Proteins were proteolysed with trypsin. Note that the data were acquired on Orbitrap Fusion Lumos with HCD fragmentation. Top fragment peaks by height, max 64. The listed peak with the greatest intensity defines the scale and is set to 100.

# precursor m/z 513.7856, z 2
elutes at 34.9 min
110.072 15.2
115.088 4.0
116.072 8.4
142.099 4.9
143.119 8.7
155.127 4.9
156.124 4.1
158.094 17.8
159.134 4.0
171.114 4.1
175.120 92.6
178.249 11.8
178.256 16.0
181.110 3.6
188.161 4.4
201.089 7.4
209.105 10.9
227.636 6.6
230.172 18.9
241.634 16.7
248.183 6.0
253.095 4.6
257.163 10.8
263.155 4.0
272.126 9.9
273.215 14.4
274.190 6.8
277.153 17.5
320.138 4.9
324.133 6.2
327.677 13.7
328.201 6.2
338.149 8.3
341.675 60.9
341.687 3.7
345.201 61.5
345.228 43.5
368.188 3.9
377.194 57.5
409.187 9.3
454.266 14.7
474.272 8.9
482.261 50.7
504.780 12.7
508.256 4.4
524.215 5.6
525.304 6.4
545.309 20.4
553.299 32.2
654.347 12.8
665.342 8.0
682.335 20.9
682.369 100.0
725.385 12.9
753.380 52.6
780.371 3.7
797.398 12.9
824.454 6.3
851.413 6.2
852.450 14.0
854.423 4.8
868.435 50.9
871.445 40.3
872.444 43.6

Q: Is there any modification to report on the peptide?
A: Affirmative: a TMT 6/10/11-plex tag on the N-terminus.

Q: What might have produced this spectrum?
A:
- [+229.1629]-DHAEAVR | 0.99

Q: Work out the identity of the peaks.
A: imm(H) = 110.072; internal AV-CO = 143.119; y1-NH3 = 158.094; internal AV = 171.114; y1 = 175.120; internal HA-CO = 181.110; internal AE = 201.089; internal HA = 209.105; tag ion = 230.172; y2-NH3 = 257.163; internal AEA = 272.126; y2 = 274.190; internal HAE-H2O = 320.138; y3-NH3 = 328.201; internal HAE = 338.149; b4^2 = 341.675; y6^2 = 341.687; b1 = 345.201; y3 = 345.228; b5-H2O^2 = 368.188; b5^2 = 377.194; internal HAEA = 409.187; a2 = 454.266; y4 = 474.272; b2 = 482.261; precursor-H2O^2 = 504.780; a3 = 525.304; y5 = 545.309; b3 = 553.299; y6-NH3 = 665.342; y6 = 682.369; a5 = 725.385; b5 = 753.380; a6 = 824.454; b6 = 852.450

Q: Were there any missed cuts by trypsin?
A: None were missed.

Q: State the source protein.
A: GTP cyclohydrolase 1 type 2 homolog (Dhaf_4214, B8FTX9), residues 145 to 151.